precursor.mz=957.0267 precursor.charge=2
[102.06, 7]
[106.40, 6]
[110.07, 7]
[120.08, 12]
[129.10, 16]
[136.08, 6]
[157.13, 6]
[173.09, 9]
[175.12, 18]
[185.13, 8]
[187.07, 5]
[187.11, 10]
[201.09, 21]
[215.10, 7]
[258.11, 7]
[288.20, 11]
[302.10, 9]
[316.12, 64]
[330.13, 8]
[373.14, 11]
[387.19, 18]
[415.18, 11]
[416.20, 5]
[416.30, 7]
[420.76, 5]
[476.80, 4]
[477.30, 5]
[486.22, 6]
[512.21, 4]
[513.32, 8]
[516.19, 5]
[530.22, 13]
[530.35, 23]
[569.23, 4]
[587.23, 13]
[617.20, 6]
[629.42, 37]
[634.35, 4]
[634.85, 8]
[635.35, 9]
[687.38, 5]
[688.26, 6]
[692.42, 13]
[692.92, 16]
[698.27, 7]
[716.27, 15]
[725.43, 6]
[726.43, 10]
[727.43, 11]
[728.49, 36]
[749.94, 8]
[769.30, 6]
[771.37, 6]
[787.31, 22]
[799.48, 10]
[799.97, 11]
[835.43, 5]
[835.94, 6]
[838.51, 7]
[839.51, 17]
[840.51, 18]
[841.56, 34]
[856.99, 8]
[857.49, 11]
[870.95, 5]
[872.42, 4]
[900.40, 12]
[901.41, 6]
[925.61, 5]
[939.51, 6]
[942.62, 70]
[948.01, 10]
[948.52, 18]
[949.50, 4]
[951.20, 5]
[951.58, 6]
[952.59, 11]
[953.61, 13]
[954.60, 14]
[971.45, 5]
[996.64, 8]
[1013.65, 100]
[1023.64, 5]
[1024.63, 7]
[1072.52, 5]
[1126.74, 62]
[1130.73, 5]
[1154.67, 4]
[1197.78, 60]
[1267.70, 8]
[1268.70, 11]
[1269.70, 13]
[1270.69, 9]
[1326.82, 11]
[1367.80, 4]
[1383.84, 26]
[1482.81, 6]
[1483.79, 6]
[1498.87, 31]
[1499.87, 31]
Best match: AEDVDGEALATLVVNKLR
Estimated confidence: 99%
Modified residues: none | Calculated mass: 1912.0266 Da | Precursor mass error: +6.4 ppm | Matched intensity: 71% | Backbone bonds with an ion: 16 of 17 | Measured neutral mass: 1912.039 Da | Specificity: one end was not made by the enzyme
Fragment ions:
175.12: y1
288.20: y2
416.30: y3
530.35: y4
629.42: y5
728.49: y6
841.56: y7
942.62: y8
1013.65: y9
1126.74: y10
1197.78: y11
1326.82: y12
1383.84: y13
692.42: y13²⁺
1498.87: y14
749.94: y14²⁺
799.48: y15²⁺
856.99: y16²⁺
201.09: b2
316.12: b3
415.18: b4
530.22: b5
587.23: b6
716.27: b7
787.31: b8
900.40: b9
971.45: b10
513.32: y4-NH3
996.64: y9-NH3
512.21: b5-H2O
569.23: b6-H2O
698.27: b7-H2O
769.30: b8-H2O
173.09: a2
948.01: precursor-H2O²⁺
948.52: precursor-NH3²⁺
157.13: int AL-CO
185.13: int AL
187.07: int GE
187.11: int DV-CO
215.10: int DV
258.11: int GEA
302.10: int DGE
330.13: int DVD
373.14: int DGEA
102.06: imm(E)
692.92: y13²⁺ iso1
857.49: y16²⁺ iso1
1499.87: y14 iso1

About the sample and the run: The study's record names Nitratidesulfovibrio vulgaris str. Hildenborough and Methanococcus maripaludis S2. Sample conditions: material: whole cells; medium: CCMA medium, anaerobic, 37 °C; time: stationary phase. Peptides were generated by digestion with trypsin. Instrument used: Orbitrap Exploris 480. Fragmentation used: HCD.